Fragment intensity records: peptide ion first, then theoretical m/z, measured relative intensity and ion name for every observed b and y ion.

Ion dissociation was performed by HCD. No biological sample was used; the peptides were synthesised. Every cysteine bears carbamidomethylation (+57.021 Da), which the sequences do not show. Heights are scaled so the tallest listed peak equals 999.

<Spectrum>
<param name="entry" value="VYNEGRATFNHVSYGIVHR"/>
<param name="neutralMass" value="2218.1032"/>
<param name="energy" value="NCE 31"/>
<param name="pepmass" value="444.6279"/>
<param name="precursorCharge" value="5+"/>
<masses>156.593 175.119 206.127 263.139 291.180 312.178 411.246 416.227 477.249 506.225 524.330 571.969 581.352 614.983 645.305 652.998 744.415 831.447 930.516</masses>
<heights>68 594 252 116 68 705 999 182 74 79 108 105 406 121 160 309 236 845 129</heights>
<assignment>"y2²⁺" "y1" "y3²⁺" "b2" "y5²⁺" "y2" "y3" "y7²⁺" "y12³⁺" "b4" "y4" "y15³⁺" "y5" "y16³⁺" "b11²⁺" "y17³⁺" "y6" "y7" "y8"</assignment>
</Spectrum>

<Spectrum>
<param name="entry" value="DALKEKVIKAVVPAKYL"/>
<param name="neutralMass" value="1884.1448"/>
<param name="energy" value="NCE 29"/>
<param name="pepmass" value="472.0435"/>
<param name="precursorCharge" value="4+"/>
<masses>132.102 187.071 295.165 296.179 300.155 345.713 366.229 392.732 399.252 428.250 432.275 449.274 464.626 494.297 513.321 529.340 548.840 551.355 557.293 567.034 591.350 598.374 600.889 647.908 685.388 690.419 731.953 784.456 897.540</masses>
<heights>57 112 59 874 37 25 11 50 68 18 85 22 11 142 69 13 135 10 39 50 999 657 48 272 42 26 19 17 41</heights>
<assignment>"y1" "b2" "y2" "y5²⁺" "b3" "y6²⁺" "b10³⁺" "b7²⁺" "b11³⁺" "b4" "b12³⁺" "b8²⁺" "b13³⁺" "y4" "b9²⁺" "y14³⁺" "b10²⁺" "y10²⁺" "b5" "y15³⁺" "y5" "b11²⁺" "y11²⁺" "b12²⁺" "b6" "y6" "b14²⁺" "b7" "b8"</assignment>
</Spectrum>

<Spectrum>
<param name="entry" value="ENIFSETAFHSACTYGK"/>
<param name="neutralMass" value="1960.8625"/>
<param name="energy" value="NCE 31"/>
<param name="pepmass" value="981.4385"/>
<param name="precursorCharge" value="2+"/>
<masses>147.113 204.134 244.093 357.177 367.198 462.206 468.245 504.245 535.740 591.277 621.782 628.276 699.313 729.820 786.345 803.354 821.368 859.896 892.405 908.386 916.917 923.404 1039.473 1070.472 1141.510 1176.532 1242.557 1263.564 1334.601 1371.600 1458.632 1494.632 1595.679 1605.700 1718.784</masses>
<heights>63 250 999 421 178 14 99 44 14 24 34 156 154 103 381 214 26 62 26 14 23 420 33 269 216 43 266 26 23 133 321 22 11 219 23</heights>
<assignment>"y1" "y2" "b2" "b3" "y3" "y8²⁺" "y4" "b4" "y9²⁺" "b5" "y11²⁺" "y5" "y6" "y13²⁺" "y7" "y14²⁺" "b7" "y15²⁺" "b8" "b16²⁺" "y16²⁺" "y8" "b9" "y9" "y10" "b10" "y11" "b11" "b12" "y12" "y13" "b13" "b14" "y14" "y15"</assignment>
</Spectrum>

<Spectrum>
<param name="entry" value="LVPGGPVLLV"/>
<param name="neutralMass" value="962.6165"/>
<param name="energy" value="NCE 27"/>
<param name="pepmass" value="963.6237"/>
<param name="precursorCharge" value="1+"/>
<masses>213.160 310.213 344.254 367.234 424.255 521.308 540.376 597.397 620.377 654.419 733.461 751.471 846.545 850.540</masses>
<heights>3 12 4 9 11 197 41 18 41 4 150 999 114 11</heights>
<assignment>"b2" "b3" "y3" "b4" "b5" "b6" "y5" "y6" "b7" "y7" "b8" "y8" "b9" "y9"</assignment>
</Spectrum>

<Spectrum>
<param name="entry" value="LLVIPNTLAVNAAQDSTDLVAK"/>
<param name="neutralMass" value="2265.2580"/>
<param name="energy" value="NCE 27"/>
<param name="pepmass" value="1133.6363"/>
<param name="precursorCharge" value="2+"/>
<masses>147.113 218.150 227.175 317.218 326.244 430.302 439.328 545.329 733.409 751.471 848.436 864.555 914.476 935.592 971.018 976.495 1034.661 1047.532 1118.569 1232.612 1331.680 1402.717 1515.801 1827.945</masses>
<heights>35 90 450 42 999 28 150 24 54 46 49 42 573 31 135 51 36 90 78 243 117 159 55 418</heights>
<assignment>"y1" "y2" "b2" "y3" "b3" "y4" "b4" "y5" "y7" "b7" "y8" "b8" "y18²⁺" "b9" "y19²⁺" "y9" "b10" "y10" "y11" "y12" "y13" "y14" "y15" "y18"</assignment>
</Spectrum>

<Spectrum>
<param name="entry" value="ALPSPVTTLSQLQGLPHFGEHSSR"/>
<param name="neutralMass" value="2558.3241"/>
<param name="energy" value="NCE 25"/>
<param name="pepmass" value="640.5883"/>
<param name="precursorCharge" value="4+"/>
<masses>175.119 185.128 282.181 351.834 369.213 410.191 451.222 486.242 488.916 527.247 531.602 560.613 583.789 598.308 612.299 631.990 665.673 676.329 731.047 732.871 760.057 767.430 792.408 796.900 840.416 896.958 947.482 998.006 1053.486 1096.066</masses>
<heights>27 372 19 17 44 15 99 15 137 354 78 206 63 51 787 27 46 585 599 498 101 31 999 141 309 47 36 83 56 53</heights>
<assignment>"y1" "b2" "b3" "y9³⁺" "b4" "y7²⁺" "y12³⁺" "y4" "y13³⁺" "y9²⁺" "y14³⁺" "y15³⁺" "y10²⁺" "y16³⁺" "y11²⁺" "y17³⁺" "y18³⁺" "y12²⁺" "y20³⁺" "y13²⁺" "y21³⁺" "b8" "y22³⁺" "y14²⁺" "y15²⁺" "y16²⁺" "y17²⁺" "y18²⁺" "y9" "y20²⁺"</assignment>
</Spectrum>

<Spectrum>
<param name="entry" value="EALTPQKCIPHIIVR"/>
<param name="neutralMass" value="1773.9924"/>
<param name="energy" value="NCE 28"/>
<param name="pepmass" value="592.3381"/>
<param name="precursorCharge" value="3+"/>
<masses>175.119 201.087 274.187 314.171 319.211 367.737 387.271 415.219 500.355 512.271 568.342 637.414 638.329 680.898 731.422 734.467 768.425 787.964 847.551 928.456 1007.582 1041.540 1135.677</masses>
<heights>93 178 13 126 17 191 76 101 120 29 74 68 54 999 264 382 129 72 21 73 71 22 33</heights>
<assignment>"y1" "b2" "y2" "b3" "y5²⁺" "y6²⁺" "y3" "b4" "y4" "b5" "y9²⁺" "y5" "b11²⁺" "y11²⁺" "y12²⁺" "y6" "b7" "y13²⁺" "y7" "b8" "y8" "b9" "y9"</assignment>
</Spectrum>

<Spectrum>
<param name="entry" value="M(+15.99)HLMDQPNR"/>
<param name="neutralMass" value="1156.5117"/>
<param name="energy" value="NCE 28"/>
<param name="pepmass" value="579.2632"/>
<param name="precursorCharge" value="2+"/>
<masses>175.119 285.102 289.162 386.215 398.186 505.745 514.273 529.226 629.300 644.253 760.341 772.312 873.425 983.407 1010.484</masses>
<heights>74 724 12 264 477 258 627 96 300 306 867 117 999 24 83</heights>
<assignment>"y1" "b2" "y2" "y3" "b3" "y8²⁺" "y4" "b4" "y5" "b5" "y6" "b6" "y7" "b8" "y8"</assignment>
</Spectrum>

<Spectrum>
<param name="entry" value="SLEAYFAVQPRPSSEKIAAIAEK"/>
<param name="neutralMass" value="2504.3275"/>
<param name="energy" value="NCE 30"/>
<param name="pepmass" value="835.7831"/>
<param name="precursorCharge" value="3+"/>
<masses>147.113 201.123 276.155 330.166 347.193 401.203 460.277 531.314 564.266 602.351 711.335 715.435 748.925 812.954 862.489 898.007 952.499 971.541 1053.073 1080.078 1088.592 1153.113 1262.653</masses>
<heights>56 625 47 371 120 307 57 59 114 60 27 31 437 258 419 691 27 999 772 32 641 451 28</heights>
<assignment>"y1" "b2" "y2" "b3" "y3" "b4" "y4" "y5" "b5" "y6" "b6" "y7" "y14²⁺" "y15²⁺" "y16²⁺" "y17²⁺" "b17²⁺" "y18²⁺" "y19²⁺" "b20²⁺" "y20²⁺" "y21²⁺" "b11"</assignment>
</Spectrum>

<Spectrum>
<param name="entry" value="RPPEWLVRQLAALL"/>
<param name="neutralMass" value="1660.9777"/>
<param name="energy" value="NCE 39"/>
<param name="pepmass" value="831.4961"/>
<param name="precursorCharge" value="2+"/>
<masses>132.102 245.186 254.161 439.748 480.257 517.798 581.828 666.336 673.888 709.407 765.949 779.420 878.488 883.572 1182.736 1311.778 1408.831 1505.884</masses>
<heights>838 695 228 270 544 758 272 452 309 263 311 711 875 233 570 201 870 999</heights>
<assignment>"y1" "y2" "b2" "b7²⁺" "b4" "b8²⁺" "b9²⁺" "b5" "b11²⁺" "b12²⁺" "b13²⁺" "b6" "b7" "y8" "y10" "y11" "y12" "y13"</assignment>
</Spectrum>